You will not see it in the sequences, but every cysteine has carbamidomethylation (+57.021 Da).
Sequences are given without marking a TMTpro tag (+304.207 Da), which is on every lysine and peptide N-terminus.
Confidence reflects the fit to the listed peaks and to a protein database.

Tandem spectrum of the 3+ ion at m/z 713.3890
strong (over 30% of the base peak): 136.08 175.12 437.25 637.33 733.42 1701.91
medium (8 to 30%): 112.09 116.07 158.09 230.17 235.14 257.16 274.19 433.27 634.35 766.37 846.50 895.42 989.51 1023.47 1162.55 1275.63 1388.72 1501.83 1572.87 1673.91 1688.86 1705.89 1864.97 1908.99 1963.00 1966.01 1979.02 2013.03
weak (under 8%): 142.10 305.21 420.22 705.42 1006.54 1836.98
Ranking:
- QGSGVILRQEEAEYVR - 0.99
PTMs: only the fixed ones; Calculated monoisotopic mass: 2137.1452 Da; Share of listed intensity explained: 80%; Backbone bonds with an ion: 12 of 15; Protein: Adapter molecule crk (CRK, P46108); Residues: 123-138; Observed mass: 2137.145 Da; Residues whose order the peaks leave open: G2-G4, L7-R8
Identified fragments:
| m/z | ion |
|---|---|
| 112.09 | R-NH3 immonium |
| 136.08 | Y immonium |
| 158.09 | y1-NH3 |
| 175.12 | y1 |
| 257.16 | y2-NH3 |
| 274.19 | y2 |
| 305.21 | cleaved tag |
| 420.22 | y3-NH3 |
| 433.27 | b1 |
| 437.25 | y3 |
| 634.35 | b4 |
| 637.33 | y5 |
| 705.42 | a5 |
| 733.42 | b5 |
| 766.37 | y6 |
| 846.50 | b6 |
| 895.42 | y7 |
| 1023.47 | y8 |
| 1162.55 | y9-NH3 |
| 1275.63 | y10-NH3 |
| 1388.72 | y11-NH3 |
| 1501.83 | b11 |
| 1572.87 | b12 |
| 1673.91 | a13 |
| 1688.86 | y15-NH3 |
| 1701.91 | b13 |
| 1705.89 | y15 |
| 1836.98 | a14 |
| 1864.97 | b14 |

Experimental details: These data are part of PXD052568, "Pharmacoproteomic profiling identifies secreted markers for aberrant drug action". The sample under study is from Homo sapiens. The sample was digested using trypsin.